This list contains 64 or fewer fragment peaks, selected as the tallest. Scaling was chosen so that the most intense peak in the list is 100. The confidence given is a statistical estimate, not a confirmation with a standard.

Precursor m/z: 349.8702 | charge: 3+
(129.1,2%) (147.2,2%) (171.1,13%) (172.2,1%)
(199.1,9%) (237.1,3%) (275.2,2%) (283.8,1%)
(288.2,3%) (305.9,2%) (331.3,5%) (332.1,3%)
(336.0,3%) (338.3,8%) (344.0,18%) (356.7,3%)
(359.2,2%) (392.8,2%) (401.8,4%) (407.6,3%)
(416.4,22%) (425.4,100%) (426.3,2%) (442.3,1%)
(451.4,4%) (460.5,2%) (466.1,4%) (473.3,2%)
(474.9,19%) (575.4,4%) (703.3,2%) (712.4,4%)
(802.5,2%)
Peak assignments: 575.4 [y5]; 288.2 [y5++]; 712.4 [y6]; 356.7 [y6++]; 425.4 [y7++]; 474.9 [y8++]; 199.1 [b2]; 473.3 [b4]; 237.1 [b4++]; 802.5 [b7]; 401.8 [b7++]; 451.4 [b8++]; 416.4 [y7-H2O++]; 171.1 [a2]; 344.0 [p-H2O+++]
Sequences that fit:
  VVHHSEIVK (confidence 99%)
Elemental formula: C47H78N14O13 | Calculated mass: 1046.5873 Da | Explained intensity: 82% | Backbone bonds with an ion: 6 of 8 | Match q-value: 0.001 | Observed mass: 1046.589 Da | Order not shown by the fragments: S5-I7

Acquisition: The biological source of the sample is Lathyrus oleraceus. Sample conditions: strain: k-8274 (cv. Vendevil, highly responsive); material: root; treatment: Rhizobium leguminosarum bv. viciae RCAM 1026 + arbuscular mycorrhizal fungi; time: 4 weeks growth; medium: non-sterile soil. Enzymatic digestion was performed using trypsin. Fragmentation was carried out by CID, with LTQ Orbitrap as the instrument. Fragment tolerance: 0.5 m/z.